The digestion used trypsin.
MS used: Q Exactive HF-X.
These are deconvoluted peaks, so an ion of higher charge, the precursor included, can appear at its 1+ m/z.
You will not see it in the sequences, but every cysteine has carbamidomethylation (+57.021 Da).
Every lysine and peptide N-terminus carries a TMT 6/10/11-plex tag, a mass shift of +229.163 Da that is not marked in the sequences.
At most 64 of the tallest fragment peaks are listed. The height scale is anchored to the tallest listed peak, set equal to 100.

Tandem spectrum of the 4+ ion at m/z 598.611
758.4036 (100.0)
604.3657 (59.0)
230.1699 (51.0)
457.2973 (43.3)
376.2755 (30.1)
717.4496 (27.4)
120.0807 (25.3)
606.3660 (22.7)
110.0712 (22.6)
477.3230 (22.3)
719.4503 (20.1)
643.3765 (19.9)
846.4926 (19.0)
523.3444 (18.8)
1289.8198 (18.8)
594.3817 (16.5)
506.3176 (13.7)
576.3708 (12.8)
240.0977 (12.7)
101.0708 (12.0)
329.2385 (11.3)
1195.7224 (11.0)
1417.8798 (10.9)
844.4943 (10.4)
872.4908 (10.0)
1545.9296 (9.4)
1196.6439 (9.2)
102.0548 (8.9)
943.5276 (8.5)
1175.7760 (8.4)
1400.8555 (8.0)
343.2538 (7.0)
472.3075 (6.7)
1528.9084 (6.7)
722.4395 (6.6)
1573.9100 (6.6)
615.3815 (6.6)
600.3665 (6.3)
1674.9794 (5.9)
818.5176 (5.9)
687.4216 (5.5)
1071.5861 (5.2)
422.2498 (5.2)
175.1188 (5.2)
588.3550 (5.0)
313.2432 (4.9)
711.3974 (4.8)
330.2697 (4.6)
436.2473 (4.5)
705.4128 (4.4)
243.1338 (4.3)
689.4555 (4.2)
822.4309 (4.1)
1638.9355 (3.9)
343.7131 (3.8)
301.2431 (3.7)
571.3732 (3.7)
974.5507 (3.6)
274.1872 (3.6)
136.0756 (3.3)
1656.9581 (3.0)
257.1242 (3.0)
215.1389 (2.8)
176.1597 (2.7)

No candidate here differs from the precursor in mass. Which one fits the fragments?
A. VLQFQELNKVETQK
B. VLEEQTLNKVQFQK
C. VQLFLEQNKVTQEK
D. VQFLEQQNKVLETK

D = VQFLEQQNKVLETK.

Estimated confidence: 99%
Peak annotations: y1 (376.2755), y2 (477.3230), y3 (606.3660), y4 (719.4503), y5 (818.5176), y6 (1175.7760), y7 (1289.8198), y8 (1417.8798), y9 (1545.9296), y10 (1674.9794), b1 (329.2385), b2 (457.2973), b3 (604.3657), b4 (717.4496), b5 (846.4926), b6 (974.5507), b9 (1573.9100), y3-H2O (588.3550), y8-NH3 (1400.8555), y9-NH3 (1528.9084), y10-H2O (1656.9581), a1 (301.2431), a3 (576.3708), a4 (689.4555), int. LE-CO (215.1389), int. LE (243.1338), int. QQ (257.1242), int. NK (472.3075), int. NKV (571.3732), int. QNK (600.3665), Imm-Q (101.0708), Imm-E (102.0548), Imm-F (120.0807), whole tag (230.1699)